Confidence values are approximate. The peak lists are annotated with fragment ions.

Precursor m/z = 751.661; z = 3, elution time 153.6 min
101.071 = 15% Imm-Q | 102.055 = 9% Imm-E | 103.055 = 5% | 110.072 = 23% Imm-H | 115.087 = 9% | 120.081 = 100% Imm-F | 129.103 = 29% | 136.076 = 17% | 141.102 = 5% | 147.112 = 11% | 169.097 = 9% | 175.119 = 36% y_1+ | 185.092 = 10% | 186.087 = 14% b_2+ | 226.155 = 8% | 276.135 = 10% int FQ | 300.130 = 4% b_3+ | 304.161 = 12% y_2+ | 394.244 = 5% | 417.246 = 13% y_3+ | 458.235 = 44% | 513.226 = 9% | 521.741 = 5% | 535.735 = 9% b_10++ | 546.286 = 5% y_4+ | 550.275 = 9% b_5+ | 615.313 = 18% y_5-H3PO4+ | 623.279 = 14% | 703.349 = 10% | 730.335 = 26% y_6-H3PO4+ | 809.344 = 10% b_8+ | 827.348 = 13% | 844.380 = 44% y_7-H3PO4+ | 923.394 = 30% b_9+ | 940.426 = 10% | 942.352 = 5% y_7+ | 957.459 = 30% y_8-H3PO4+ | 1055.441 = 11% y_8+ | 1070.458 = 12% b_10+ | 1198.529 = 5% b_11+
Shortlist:
1. ANNLHSGDNFQLNDS(ph)EIER (prob. 99%)
PTMs: phosphorylation on S15
Calculated mass: 2251.9495 Da
Share of listed intensity explained: 68%
Protein's organism: Homo sapiens
Measured neutral mass: 2251.961 Da

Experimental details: The biological source of the sample is Homo sapiens. Sample details: health: multiple myeloma; strain: AMO-1; extract: phosphopeptide enrichment (Fe3+-IMAC). Protein cleavage by trypsin. MS instrument: Q Exactive Plus | fragmentation: HCD.